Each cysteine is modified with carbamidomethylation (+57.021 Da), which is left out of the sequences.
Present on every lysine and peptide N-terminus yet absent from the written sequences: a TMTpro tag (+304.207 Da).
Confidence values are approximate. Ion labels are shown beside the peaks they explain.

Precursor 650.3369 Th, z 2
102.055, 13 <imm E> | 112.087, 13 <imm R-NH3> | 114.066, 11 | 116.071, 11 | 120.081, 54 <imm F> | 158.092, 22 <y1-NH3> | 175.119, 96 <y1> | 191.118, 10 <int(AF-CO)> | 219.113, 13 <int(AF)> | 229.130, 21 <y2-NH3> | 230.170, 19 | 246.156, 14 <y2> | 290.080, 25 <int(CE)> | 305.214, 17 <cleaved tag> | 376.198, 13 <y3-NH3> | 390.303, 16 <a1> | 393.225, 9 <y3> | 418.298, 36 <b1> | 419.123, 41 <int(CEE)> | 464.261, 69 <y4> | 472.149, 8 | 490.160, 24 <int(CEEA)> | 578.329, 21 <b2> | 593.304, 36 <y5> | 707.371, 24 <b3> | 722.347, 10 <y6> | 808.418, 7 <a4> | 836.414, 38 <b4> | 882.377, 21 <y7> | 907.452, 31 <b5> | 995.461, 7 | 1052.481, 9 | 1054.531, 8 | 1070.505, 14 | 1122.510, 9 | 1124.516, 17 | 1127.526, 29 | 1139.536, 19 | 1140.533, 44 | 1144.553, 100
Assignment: ICEEAFAR (99%)
Theoretical neutral mass: 1298.6614 Da; Precursor mass error: -1.6 ppm; Share of listed intensity explained: 69%; Bond coverage: 7 of 7; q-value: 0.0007; Taxon: Homo sapiens

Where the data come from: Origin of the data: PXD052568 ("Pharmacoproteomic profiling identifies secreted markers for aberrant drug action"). The biological material was derived from Homo sapiens. Sample conditions: strain: HepaRG. Proteins were proteolysed with trypsin.